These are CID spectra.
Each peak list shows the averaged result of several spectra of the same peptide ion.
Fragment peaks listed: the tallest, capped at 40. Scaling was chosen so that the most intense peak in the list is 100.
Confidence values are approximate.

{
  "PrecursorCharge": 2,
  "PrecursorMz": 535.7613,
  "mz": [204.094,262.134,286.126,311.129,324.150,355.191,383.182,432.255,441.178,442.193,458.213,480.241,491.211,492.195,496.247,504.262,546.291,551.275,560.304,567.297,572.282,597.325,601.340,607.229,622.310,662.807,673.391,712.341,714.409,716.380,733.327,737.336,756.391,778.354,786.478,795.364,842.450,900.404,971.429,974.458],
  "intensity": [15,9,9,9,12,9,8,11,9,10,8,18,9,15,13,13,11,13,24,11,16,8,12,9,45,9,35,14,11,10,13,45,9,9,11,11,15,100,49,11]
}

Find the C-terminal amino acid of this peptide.
Lysine, K.

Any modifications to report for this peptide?
No.

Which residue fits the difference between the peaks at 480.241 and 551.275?
Difference 71.034, in line with alanine (A) (residue mass 71.037).

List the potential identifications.
VAYDAAFADK (high)

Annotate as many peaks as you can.
mz,ion
900.404,y8
971.429,y9
737.336,y7
622.310,y6
480.241,y4
551.275,y5
442.193,y8-NH3++
262.134,y2

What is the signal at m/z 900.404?
The ion y8 accounts for m/z 900.404: the last 8 residues (YDAAFADK), charge 1+.

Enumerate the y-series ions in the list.
y2, y4, y5, y6, y7, y8 and y9.

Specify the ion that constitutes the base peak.
Ion: y8. m/z: 900.404. Corresponds to the last 8 residues (YDAAFADK), charge 1+.